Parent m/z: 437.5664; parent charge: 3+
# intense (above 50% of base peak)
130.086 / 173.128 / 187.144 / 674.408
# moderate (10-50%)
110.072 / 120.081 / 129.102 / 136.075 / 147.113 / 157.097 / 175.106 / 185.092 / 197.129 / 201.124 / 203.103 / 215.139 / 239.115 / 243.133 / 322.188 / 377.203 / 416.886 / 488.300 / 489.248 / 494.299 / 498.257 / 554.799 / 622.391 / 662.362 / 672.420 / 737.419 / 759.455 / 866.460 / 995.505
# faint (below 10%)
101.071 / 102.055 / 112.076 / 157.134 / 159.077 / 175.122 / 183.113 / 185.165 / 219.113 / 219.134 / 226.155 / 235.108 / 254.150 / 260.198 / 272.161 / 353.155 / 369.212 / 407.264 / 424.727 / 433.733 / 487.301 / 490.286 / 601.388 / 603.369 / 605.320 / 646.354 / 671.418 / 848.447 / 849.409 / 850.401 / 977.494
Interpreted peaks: 147.113 y1 +K | 260.198 y2 +L | 407.264 y3 +F | 494.299 y4 +S | 622.391 y5 +K | 737.419 y6 +D | 369.212 y6++ | 866.460 y7 +E | 433.733 y7++ | 995.505 y8 +E | 498.257 y8++ | 554.799 y9++ +I | 605.320 y10++ +T | 203.103 b2 +TT | 129.102 y1-H2O | 130.086 y1-NH3 | 848.447 y7-H2O | 424.727 y7-H2O++ | 977.494 y8-H2O | 489.248 y8-H2O++ | 185.092 b2-H2O | 175.106 a2 | 102.055 imm(E) | 120.081 imm(F)
Candidate: TTIEEDKSFLK, probability 0.99
PTMs: none | Mass error: +0.6 ppm | Intensity explained: 44% | Bond coverage: 10 of 10 | Source protein: protein-histidine N-methyltransferase (SETD3, F6R2J7) | Neutral mass: 1309.677 Da | Stretches of unproven order: none
Probable co-eluting peptide: TVALLTEK (2+), giving 201.124 b2 | 272.161 b3 | 377.203 y3 | 490.286 y4 | 603.369 y5 | 674.408 y6

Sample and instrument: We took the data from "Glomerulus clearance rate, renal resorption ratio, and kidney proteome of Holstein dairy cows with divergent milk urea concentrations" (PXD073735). Sample from Bos taurus. Experimental condition: strain: German Holstein; material: kidney cortex and medulla; medium: total mixed ration, 15% crude protein. Peptides were generated by digestion with trypsin. Mass spectrometer: Q Exactive HF.